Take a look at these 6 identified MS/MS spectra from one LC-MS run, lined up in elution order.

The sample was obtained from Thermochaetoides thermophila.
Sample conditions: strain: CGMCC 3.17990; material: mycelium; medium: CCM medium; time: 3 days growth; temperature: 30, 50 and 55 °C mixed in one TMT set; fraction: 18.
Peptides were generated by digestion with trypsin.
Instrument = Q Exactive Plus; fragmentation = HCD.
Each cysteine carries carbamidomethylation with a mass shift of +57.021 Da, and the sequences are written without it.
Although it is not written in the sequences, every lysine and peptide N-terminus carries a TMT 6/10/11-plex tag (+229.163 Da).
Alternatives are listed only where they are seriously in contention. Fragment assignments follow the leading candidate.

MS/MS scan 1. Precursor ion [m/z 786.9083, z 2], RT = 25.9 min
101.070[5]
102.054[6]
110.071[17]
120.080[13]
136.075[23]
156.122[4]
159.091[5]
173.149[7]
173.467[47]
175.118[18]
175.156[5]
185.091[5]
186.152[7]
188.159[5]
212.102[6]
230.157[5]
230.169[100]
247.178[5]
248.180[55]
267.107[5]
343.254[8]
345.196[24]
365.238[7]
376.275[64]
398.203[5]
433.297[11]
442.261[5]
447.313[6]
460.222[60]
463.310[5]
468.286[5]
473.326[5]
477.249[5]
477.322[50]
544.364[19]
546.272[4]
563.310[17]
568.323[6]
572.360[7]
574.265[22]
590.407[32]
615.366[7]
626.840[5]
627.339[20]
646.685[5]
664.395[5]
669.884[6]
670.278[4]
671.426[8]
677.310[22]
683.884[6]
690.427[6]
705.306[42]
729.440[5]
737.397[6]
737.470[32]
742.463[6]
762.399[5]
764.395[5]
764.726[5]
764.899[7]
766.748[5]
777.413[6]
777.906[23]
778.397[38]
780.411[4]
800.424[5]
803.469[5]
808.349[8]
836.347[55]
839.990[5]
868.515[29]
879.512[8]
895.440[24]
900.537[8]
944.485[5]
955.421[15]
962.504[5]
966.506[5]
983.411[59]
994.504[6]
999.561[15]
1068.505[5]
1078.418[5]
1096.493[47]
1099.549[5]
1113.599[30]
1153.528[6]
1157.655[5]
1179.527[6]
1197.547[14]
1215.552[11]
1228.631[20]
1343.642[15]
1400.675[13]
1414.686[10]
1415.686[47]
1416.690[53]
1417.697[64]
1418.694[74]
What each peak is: y1 +K 376.275 | y2 +T 477.322 | y3 +I 590.407 | y4 +F 737.470 | y5 +M 868.515 | y6 +M 999.561 | y7 +N 1113.599 | y8 +D 1228.631 | b1 +D 345.196 | b2 +D 460.222 | b3 +N 574.265 | b4 +M 705.306 | b5 +M 836.347 | b6 +F 983.411 | b7 +I 1096.493 | b8 +T 1197.547 | b8-H2O 1179.527 | a3 546.272 | a4 677.310 | a5 808.349 | a6 955.421 | a7 1068.505 | parent-H2O++ 777.906 | parent-NH3++ 778.397 | imm. F 120.080 | tag ion 230.169
Proposed peptide: DDNMMFITK
Match confidence: near certain, 99%
Theoretical neutral mass: 1571.8093 Da; Backbone bonds with an ion: 8 of 8; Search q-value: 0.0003; Species: Chaetomium thermophilum; Residues whose order the peaks leave open: none
Further peaks fit a co-eluting peptide: TLQVAGTYATATATSFPAK/3 at m/z 786.44, with y2 447.313 | y3 544.364 | b3 572.360 | b4 671.426 | b5 742.463 | y6 879.512 | b7 900.537

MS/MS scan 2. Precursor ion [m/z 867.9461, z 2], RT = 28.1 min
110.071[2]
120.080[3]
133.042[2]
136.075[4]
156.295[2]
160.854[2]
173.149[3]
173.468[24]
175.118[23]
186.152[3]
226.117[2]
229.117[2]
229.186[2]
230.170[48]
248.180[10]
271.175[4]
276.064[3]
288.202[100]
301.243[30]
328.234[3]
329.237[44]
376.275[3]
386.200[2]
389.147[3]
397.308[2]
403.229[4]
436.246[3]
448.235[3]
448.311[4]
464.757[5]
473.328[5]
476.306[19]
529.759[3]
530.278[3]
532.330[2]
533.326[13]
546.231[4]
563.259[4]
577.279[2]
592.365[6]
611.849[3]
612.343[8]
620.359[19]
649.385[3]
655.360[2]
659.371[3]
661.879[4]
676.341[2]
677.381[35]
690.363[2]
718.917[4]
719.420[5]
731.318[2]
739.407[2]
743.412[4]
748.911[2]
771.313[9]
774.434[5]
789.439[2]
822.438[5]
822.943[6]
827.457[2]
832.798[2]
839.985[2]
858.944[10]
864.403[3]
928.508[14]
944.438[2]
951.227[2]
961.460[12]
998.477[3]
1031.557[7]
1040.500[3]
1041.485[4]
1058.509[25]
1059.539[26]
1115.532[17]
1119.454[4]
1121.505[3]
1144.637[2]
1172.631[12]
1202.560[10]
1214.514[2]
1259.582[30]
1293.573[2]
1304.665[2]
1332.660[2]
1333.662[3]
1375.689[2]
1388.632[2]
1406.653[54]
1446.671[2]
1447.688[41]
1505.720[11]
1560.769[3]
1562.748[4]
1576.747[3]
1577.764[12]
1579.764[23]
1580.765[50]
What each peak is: y1 +R 175.118 | y2 +L 288.202 | y3 +D 403.229 | y4 +C 563.259 | y5 +I 676.341 | y7 +GM 864.403 | y8 +P 961.460 | y9 +P 1058.509 | y9++ 529.759 | y10 +G 1115.532 | y11 +S 1202.560 | y12 +G 1259.582 | y13 +F 1406.653 | b1 +V 329.237 | b2 +F 476.306 | b3 +G 533.326 | b4 +S 620.359 | b5 +G 677.381 | b6 +P 774.434 | b8 +PG 928.508 | b9 +M 1059.539 | b10 +I 1172.631 | b11 +C 1332.660 | b12 +D 1447.688 | b13 +L 1560.769 | y2-NH3 271.175 | y3-NH3 386.200 | y4-NH3 546.231 | y8-NH3 944.438 | y9-H2O 1040.500 | y9-NH3 1041.485 | y13-H2O 1388.632 | b5-H2O 659.371 | a1 301.243 | a2 448.311 | a4 592.365 | a5 649.385 | a9 1031.557 | a10 1144.637 | a11 1304.665 | parent-H2O++ 858.944 | internal-DL 229.117 | internal-CD 276.064 | internal-ICD 389.147 | imm. F 120.080 | imm. C(cam) 133.042 | tag ion 230.170
Proposed peptide: VFGSGPPGMICDLR
Match confidence: near certain, 99%
Theoretical neutral mass: 1733.8796 Da; Backbone bonds with an ion: 13 of 13; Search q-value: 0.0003; Species: Chaetomium thermophilum; Residues whose order the peaks leave open: none

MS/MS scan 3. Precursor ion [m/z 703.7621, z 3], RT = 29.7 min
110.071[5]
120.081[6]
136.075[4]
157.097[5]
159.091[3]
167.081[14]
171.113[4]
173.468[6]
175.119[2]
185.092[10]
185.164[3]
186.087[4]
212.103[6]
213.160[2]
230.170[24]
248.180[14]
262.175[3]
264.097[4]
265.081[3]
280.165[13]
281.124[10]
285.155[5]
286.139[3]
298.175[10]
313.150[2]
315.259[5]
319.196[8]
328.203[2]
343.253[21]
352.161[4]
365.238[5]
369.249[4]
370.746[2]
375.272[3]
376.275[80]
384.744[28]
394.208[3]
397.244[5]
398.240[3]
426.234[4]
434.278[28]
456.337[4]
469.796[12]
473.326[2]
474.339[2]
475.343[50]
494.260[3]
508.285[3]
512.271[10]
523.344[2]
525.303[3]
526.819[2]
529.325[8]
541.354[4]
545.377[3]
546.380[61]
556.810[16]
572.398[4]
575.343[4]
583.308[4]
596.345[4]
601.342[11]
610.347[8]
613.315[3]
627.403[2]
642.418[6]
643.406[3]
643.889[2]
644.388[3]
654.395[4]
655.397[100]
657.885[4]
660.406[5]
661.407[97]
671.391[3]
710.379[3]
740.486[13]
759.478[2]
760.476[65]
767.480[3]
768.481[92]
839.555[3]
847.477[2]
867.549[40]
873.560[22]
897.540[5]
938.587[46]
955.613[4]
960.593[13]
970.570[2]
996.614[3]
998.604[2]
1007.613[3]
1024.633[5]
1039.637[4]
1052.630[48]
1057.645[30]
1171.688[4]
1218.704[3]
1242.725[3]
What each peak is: y1 +K 376.275 | y2 +V 475.343 | y3 +A 546.380 | y4 +D 661.407 | y5 +V 760.476 | y6 +L 873.560 | y7 +S 960.593 | y8 +P 1057.645 | y8++ 529.325 | y9 +N 1171.688 | y10 +A 1242.725 | b1 +L 343.253 | b3 +PT 541.354 | b4 +N 655.397 | b5 +I 768.481 | b6 +V 867.549 | b7 +A 938.587 | b8 +N 1052.630 | y8-H2O 1039.637 | b3-H2O 523.344 | b10-H2O 1218.704 | a1 315.259 | a4 627.403 | a5 740.486 | a6 839.555 | a8 1024.633 | internal-PS-CO 157.097 | internal-PS-H2O 167.081 | internal-VA 171.113 | internal-PS 185.092 | internal-IV-CO 185.164 | internal-AN 186.087 | internal-NP 212.103 | internal-IV 213.160 | internal-PSL-H2O 280.165 | internal-VAN 285.155 | internal-VDA 286.139 | internal-PSL 298.175 | internal-PTN 313.150 | internal-PSLV 397.244 | internal-NIVA 398.240 | internal-PTNI 426.234 | internal-PSLVD 512.271 | internal-PTNIV 525.303 | internal-PSLVDA 583.308 | tag ion 230.170
Proposed peptide: LPTNIVANPSLVDAVK
Match confidence: near certain, 99%
Theoretical neutral mass: 2108.2611 Da; Backbone bonds with an ion: 14 of 15; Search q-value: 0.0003; Species: Chaetomium thermophilum; Residues whose order the peaks leave open: P2-T3

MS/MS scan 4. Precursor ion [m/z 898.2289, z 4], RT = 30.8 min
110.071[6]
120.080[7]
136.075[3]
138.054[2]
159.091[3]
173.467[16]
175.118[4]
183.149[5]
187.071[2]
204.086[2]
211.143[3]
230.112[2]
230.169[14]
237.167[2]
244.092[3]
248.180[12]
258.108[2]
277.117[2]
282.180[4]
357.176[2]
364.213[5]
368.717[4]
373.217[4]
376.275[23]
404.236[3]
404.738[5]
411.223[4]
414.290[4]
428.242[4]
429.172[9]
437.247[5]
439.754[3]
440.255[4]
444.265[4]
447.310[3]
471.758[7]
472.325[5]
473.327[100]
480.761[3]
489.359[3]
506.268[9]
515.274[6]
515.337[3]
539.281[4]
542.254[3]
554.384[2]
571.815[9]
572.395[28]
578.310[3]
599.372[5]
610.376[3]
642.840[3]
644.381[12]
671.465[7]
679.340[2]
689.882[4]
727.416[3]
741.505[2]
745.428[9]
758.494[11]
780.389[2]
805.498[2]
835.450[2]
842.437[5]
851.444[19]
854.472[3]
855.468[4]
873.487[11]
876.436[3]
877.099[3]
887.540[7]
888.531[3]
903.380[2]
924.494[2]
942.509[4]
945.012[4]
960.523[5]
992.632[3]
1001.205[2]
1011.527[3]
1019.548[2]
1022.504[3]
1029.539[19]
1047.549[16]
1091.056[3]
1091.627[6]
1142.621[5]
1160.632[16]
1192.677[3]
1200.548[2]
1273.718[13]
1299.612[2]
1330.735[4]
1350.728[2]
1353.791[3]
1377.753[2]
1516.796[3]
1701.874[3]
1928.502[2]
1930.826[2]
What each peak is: y1 +K 376.275 | y2 +P 473.327 | y2++ 237.167 | y3 +V 572.395 | y4 +V 671.465 | y5 +S 758.494 | y6 +E 887.540 | y8 +GF 1091.627 | y9 +T 1192.677 | y11 +GT 1350.728 | y17++ 945.012 | b2 +AL 414.290 | b3 +T 515.337 | b4 +E 644.381 | b5 +T 745.428 | b6 +Q 873.487 | b7 +S 960.523 | b8 +S 1047.549 | b9 +L 1160.632 | b10 +L 1273.718 | b11 +G 1330.735 | b13 +GE 1516.796 | b15 +NA 1701.874 | y3-H2O 554.384 | b5-H2O 727.416 | b6-H2O 855.468 | b7-H2O 942.509 | b8-H2O 1029.539 | b9-H2O 1142.621 | a8 1019.548 | internal-PL-CO 183.149 | internal-GE 187.071 | internal-PL 211.143 | internal-TQ 230.112 | internal-EN 244.092 | internal-AEG 258.108 | internal-FE 277.117 | internal-APL 282.180 | internal-LGGE 357.176 | internal-PLAE 411.223 | internal-PLAEGA 539.281 | imm. F 120.080 | tag ion 230.169
Proposed peptide: ALTETQSSLLGGENAPLAEGAGTTGFESVVPK
Match confidence: near certain, 99%
Theoretical neutral mass: 3588.8929 Da; Backbone bonds with an ion: 21 of 31; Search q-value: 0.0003; Species: Chaetomium thermophilum; Residues whose order the peaks leave open: A1-L2, G12-E13, N14-A15, P16-A21, G22-T23, G25-F26

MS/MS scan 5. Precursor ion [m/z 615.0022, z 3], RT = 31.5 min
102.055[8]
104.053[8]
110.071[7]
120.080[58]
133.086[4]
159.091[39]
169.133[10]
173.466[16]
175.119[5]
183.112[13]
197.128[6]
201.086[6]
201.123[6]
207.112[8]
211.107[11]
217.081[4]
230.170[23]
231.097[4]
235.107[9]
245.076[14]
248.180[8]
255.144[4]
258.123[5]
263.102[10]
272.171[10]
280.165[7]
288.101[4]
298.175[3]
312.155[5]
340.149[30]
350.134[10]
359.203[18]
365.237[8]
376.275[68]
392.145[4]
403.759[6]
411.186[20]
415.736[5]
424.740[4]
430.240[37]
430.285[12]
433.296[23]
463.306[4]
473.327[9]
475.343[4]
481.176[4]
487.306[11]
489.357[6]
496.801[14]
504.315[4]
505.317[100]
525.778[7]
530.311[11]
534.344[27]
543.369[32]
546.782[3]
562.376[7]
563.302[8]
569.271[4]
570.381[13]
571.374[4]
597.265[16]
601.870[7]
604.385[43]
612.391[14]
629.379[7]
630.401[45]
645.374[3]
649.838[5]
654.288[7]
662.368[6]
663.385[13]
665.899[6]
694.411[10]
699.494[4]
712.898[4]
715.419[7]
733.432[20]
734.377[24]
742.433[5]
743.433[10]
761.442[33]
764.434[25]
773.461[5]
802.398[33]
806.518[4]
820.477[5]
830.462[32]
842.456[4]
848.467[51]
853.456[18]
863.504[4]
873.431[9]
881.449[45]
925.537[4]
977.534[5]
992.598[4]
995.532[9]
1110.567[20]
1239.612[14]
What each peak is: y1 +K 376.275 | y2 +E 505.317 | y3 +V 604.385 | y4 +E 733.432 | b2 +SL 430.285 | b3 +L 543.369 | b4 +S 630.401 | b5 +M 761.442 | b6 +S 848.467 | b7 +F 995.532 | b8 +D 1110.567 | b9 +E 1239.612 | y2-H2O 487.306 | y4-H2O 715.419 | b4-H2O 612.391 | b5-H2O 743.433 | b6-H2O 830.462 | b7-H2O 977.534 | a6 820.477 | internal-LS-H2O 183.112 | internal-LS 201.123 | internal-SF-CO 207.112 | internal-DE-CO 217.081 | internal-SF 235.107 | internal-DE 245.076 | internal-FD 263.102 | internal-SFD 350.134 | internal-FDE 392.145 | internal-MSFD 481.176 | imm. E 102.055 | imm. M 104.053 | imm. F 120.080 | tag ion 230.170
Proposed peptide: SLLSMSFDEVEK
Match confidence: near certain, 99%
Theoretical neutral mass: 1841.9850 Da; Backbone bonds with an ion: 10 of 11; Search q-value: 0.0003; Species: Chaetomium thermophilum; Residues whose order the peaks leave open: S1-L2

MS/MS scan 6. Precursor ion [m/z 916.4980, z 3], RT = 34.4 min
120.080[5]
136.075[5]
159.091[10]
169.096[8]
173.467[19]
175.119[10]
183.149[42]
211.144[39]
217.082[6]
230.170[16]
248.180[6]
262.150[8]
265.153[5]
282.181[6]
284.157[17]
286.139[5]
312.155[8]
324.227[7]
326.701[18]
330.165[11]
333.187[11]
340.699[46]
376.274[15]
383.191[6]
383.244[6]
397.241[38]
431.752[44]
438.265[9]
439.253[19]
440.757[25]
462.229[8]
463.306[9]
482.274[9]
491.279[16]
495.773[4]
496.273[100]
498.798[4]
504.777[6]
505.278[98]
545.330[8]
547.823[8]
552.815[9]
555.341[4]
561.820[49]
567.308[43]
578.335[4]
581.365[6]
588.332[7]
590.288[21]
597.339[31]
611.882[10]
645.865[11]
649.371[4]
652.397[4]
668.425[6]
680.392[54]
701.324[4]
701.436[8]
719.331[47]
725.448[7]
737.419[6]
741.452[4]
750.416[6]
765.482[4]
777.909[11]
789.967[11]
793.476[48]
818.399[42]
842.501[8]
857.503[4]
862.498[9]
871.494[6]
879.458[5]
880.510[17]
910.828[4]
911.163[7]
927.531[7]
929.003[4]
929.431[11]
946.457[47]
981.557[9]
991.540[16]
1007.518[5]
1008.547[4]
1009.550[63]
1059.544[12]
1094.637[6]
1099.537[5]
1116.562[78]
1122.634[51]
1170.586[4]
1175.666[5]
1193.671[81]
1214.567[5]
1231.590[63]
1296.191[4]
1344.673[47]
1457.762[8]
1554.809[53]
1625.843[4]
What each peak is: y1 +R 175.119 | y2 +S 262.150 | y3 +A 333.187 | y4 +E 462.229 | y5 +Q 590.288 | y6 +E 719.331 | y7 +V 818.399 | y8 +Q 946.457 | y9 +L 1059.544 | y10 +G 1116.562 | y11 +D 1231.590 | y12 +I 1344.673 | y13 +I 1457.762 | y14 +P 1554.809 | y14++ 777.909 | y15 +A 1625.843 | b2 +AH 438.265 | b3 +E 567.308 | b3++ 284.157 | b4 +I 680.392 | b4++ 340.699 | b5 +L 793.476 | b5++ 397.241 | b6 +S 880.510 | b6++ 440.757 | b7 +E 1009.550 | b7++ 505.278 | b8 +L 1122.634 | b8++ 561.820 | b9 +A 1193.671 | b9++ 597.339 | b10++ +P 645.865 | y6-H2O 701.324 | y8-NH3 929.431 | y10-NH3 1099.537 | y11-NH3 1214.567 | b6-H2O 862.498 | b6-H2O++ 431.752 | b7-H2O 991.540 | b7-H2O++ 496.273 | b8-H2O++ 552.815 | b9-H2O 1175.666 | b9-H2O++ 588.332 | a4 652.397 | a5 765.482 | a7 981.557 | a8 1094.637 | parent-NH3+++ 910.828 | internal-AP 169.096 | internal-PI-CO 183.149 | internal-PI 211.144 | internal-SE 217.082 | internal-LAP 282.181 | internal-IDG 286.139 | internal-LSE-H2O 312.155 | internal-PII 324.227 | internal-LSE 330.165 | internal-PIID 439.253 | tag ion 230.170 | parent-NH3+++ 13C 911.163
Proposed peptide: AHEILSELAPIIDGLQVEQEASR
Match confidence: near certain, 99%
Theoretical neutral mass: 2746.4704 Da; Backbone bonds with an ion: 21 of 22; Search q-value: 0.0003; Species: Chaetomium thermophilum; Residues whose order the peaks leave open: A1-H2